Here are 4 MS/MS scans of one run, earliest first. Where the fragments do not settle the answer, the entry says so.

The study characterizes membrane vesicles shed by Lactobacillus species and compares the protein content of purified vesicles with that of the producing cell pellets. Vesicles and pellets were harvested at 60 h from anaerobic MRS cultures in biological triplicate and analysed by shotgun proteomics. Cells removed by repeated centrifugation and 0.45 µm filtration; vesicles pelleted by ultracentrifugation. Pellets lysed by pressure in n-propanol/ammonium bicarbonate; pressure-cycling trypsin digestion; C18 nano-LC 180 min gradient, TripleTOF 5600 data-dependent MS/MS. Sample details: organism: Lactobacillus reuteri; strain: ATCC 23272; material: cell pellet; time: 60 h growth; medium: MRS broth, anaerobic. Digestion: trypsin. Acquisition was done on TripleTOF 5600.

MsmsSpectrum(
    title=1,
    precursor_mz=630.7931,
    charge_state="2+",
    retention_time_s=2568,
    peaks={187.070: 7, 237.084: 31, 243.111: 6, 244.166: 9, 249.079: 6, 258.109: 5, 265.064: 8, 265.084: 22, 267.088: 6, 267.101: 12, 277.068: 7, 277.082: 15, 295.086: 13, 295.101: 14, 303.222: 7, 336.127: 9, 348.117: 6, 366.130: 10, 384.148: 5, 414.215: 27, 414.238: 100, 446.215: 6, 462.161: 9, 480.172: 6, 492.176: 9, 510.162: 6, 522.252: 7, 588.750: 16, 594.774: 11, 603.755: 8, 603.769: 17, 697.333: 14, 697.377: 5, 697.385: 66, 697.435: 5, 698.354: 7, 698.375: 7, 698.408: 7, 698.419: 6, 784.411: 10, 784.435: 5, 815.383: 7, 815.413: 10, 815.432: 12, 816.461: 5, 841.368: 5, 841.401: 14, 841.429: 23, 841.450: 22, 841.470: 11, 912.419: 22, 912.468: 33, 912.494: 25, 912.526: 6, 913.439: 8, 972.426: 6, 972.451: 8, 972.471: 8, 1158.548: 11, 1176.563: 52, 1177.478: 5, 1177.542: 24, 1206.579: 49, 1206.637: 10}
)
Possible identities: no peptide assigned
Neutral mass: 1259.572 Da

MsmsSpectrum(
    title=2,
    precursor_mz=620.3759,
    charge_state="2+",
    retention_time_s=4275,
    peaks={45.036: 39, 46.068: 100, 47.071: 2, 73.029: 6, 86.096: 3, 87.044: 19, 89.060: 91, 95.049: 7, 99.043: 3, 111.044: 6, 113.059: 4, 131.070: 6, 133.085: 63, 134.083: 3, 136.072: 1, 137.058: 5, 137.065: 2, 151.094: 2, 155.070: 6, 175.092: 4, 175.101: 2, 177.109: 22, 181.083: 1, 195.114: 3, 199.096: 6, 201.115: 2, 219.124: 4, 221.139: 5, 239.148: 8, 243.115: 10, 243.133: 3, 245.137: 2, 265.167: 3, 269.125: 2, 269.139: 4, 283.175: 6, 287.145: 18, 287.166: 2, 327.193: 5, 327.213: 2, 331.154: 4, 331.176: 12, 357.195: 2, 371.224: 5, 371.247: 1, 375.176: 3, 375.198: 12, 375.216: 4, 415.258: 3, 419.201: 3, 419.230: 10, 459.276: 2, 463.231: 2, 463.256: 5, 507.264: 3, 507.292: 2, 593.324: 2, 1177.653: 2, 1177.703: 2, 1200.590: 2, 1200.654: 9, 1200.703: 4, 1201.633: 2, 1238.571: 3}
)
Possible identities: none found
Neutral mass: 1238.737 Da

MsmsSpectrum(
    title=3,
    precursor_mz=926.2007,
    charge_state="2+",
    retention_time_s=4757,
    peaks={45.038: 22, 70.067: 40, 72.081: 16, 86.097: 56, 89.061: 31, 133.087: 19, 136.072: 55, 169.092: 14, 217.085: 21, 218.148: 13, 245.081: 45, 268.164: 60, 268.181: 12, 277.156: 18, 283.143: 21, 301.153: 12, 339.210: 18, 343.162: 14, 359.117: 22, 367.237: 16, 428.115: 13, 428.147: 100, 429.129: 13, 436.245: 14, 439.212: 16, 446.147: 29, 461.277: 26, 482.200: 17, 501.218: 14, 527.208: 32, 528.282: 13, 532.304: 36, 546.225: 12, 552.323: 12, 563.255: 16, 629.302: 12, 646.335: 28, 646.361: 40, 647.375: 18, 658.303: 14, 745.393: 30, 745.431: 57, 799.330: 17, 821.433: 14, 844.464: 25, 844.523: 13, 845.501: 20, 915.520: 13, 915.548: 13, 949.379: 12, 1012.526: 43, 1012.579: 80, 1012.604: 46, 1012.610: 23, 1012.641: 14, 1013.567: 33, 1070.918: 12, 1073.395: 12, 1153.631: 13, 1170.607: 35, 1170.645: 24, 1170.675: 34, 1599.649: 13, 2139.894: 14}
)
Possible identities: unassigned
Neutral mass: 1850.387 Da

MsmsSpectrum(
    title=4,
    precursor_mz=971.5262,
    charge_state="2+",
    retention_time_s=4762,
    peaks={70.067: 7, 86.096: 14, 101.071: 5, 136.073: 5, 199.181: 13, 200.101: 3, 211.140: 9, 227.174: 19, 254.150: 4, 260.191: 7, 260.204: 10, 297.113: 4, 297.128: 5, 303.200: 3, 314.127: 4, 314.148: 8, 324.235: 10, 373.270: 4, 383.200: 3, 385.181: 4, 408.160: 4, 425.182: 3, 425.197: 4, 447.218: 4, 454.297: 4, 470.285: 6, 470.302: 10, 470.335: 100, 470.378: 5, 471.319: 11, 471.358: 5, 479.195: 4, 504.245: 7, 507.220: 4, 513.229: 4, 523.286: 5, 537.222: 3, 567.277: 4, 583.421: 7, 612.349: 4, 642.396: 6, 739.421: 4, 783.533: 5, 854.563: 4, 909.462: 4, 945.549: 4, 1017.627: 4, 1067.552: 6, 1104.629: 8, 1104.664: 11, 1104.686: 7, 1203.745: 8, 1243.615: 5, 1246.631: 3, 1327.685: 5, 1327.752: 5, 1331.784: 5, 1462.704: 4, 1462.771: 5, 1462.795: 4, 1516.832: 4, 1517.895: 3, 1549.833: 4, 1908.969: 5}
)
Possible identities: unidentified
Neutral mass: 1941.038 Da